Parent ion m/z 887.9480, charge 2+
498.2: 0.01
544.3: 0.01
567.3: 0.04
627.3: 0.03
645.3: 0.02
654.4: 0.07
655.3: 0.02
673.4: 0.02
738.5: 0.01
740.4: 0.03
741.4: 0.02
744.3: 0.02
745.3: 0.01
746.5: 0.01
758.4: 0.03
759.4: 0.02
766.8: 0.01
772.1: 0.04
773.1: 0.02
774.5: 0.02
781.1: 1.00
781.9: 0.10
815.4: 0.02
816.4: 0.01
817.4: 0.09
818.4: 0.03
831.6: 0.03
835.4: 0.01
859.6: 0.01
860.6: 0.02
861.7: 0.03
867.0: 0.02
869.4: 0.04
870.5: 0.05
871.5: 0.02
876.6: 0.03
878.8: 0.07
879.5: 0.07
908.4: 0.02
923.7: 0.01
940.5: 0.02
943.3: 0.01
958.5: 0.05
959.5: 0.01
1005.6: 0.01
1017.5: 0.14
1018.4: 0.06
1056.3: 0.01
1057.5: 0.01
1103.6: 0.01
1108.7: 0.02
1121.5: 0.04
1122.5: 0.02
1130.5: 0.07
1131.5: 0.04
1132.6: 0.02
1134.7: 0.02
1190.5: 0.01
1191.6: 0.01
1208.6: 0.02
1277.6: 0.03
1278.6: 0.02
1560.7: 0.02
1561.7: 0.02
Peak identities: y5 567.3, b6-H2O 627.3, b6 645.3, y6 654.4, y6 isotope 655.3, b7-H2O 740.4, b7-H2O isotope 741.4, b7 758.4, b7 isotope 759.4, y14++ 781.1, y7 817.4, y7 isotope 818.4, y15++ 831.6, b8-H2O 869.4, y8-H2O 870.5, b9 958.5, b9 isotope 959.5, y9 1017.5, y9 isotope 1018.4, b10 1121.5, b10 isotope 1122.5, y10 1130.5, y10 isotope 1131.5, y11 1277.6, y11 isotope 1278.6, y14 1560.7, y14 isotope 1561.7
Ranked matches:
* LTPDAFIEAYSYTGVK - confident
Molecular formula: C83H123N17O26
Theoretical neutral mass: 1773.8825 Da
Bond coverage: 8 of 15

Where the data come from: Organism: Magallana gigas. Experimental condition: material: gill mitochondria; extract: phosphoprotein-enriched mitochondrial proteins. For digestion, trypsin was used. Expect fragment mass errors of up to 0.5 m/z.